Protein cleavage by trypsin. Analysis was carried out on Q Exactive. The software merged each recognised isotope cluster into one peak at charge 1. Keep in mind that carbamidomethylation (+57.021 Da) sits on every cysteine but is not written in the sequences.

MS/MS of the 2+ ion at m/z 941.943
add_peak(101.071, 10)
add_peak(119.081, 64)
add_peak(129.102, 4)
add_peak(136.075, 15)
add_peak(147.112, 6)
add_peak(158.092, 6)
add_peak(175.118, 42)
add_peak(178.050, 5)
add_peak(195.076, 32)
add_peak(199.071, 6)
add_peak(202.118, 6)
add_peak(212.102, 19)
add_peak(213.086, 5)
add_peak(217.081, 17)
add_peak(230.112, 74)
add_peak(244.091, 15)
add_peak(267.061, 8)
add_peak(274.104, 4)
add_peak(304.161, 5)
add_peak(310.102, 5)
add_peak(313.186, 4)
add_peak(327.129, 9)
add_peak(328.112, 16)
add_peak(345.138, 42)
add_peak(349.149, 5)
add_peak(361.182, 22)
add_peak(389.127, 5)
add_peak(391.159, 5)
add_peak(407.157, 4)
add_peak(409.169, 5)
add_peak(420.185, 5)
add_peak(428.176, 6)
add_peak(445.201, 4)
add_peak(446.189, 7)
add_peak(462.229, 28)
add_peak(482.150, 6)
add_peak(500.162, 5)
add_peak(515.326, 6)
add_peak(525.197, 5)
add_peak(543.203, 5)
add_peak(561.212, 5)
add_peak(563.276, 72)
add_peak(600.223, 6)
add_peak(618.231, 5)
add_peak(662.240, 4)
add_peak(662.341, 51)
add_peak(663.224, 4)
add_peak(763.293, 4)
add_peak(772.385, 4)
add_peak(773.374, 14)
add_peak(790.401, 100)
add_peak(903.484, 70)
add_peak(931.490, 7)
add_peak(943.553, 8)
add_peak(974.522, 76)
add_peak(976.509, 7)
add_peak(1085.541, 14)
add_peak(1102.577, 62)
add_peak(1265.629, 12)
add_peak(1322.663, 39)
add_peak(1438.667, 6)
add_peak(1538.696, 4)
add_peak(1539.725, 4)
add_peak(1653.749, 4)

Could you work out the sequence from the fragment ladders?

The precursor appears at m/z 941.943 with charge 2+; its neutral mass is 1881.871 Da.

y series read C-terminus first; origin at water plus a proton (19.018):
y1 175.118: +156.100 = R
y2 304.161: +129.043 = E
y3 361.182: +57.021 = G
y4 462.229: +101.047 = T
y5 563.276: +101.047 = T
y6 662.341: +99.065 = V
y7 790.401: +128.060 = Q
y8 903.484: +113.083 = L/I
y9 974.522: +71.038 = A
y10 1102.577: +128.055 = Q
y12 1322.663: +220.086 = maybe G + Y; order not shown
y ion 1653.749: +331.086 = an unread stretch
From the last y ion to the intact peptide (MH+): 229.13 = maybe K + T; order not shown

With a proton (1.007) as the starting point, the b ladder from the N-terminus reads:
b2 230.112: +229.105 = maybe Q + T; order not shown
b3 345.138: +115.026 = D
b4 446.189: +101.051 = T
b5 561.212: +115.023 = D
b6 618.231: +57.019 = G

Given the precursor mass, the b ion at 618.231 and the y ion at 1102.577 break bonds that are 163.08 apart: Y

Sequence with mass gaps: (229.105 Da)DTDGYQALQVTTGER. Read L as L or I.

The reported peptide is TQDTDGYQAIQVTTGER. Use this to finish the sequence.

Gap 229.105 -> TQ (229.106)
Total: 1881.870 Da calculated, 1881.871 Da from the precursor.

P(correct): 99%
Marked peaks: 101.071 -> Q immonium, 136.075 -> Y immonium, 158.092 -> y(1)-NH3+, 175.118 -> y(1)+, 199.071 -> int(DT-H2O), 202.118 -> a(2)+, 212.102 -> b(2)-H2O+, 213.086 -> b(2)-NH3+, 217.081 -> int(DT), 230.112 -> b(2)+, 244.091 -> int(QD), 274.104 -> int(TDG), 304.161 -> y(2)+, 313.186 -> int(QAI), 327.129 -> b(3)-H2O+, 328.112 -> b(3)-NH3+, 345.138 -> b(3)+, 349.149 -> int(GYQ), 361.182 -> y(3)+, 389.127 -> int(DTDG), 420.185 -> int(GYQA), 428.176 -> b(4)-H2O+, 445.201 -> y(4)-NH3+, 446.189 -> b(4)+, 462.229 -> y(4)+, 543.203 -> b(5)-H2O+, 561.212 -> b(5)+, 563.276 -> y(5)+, 600.223 -> b(6)-H2O+, 618.231 -> b(6)+, 662.341 -> y(6)+, 763.293 -> b(7)-H2O+, 772.385 -> y(7)-H2O+, 773.374 -> y(7)-NH3+, 790.401 -> y(7)+, 903.484 -> y(8)+, 974.522 -> y(9)+, 1102.577 -> y(10)+, 1322.663 -> y(12)+, 1653.749 -> y(15)+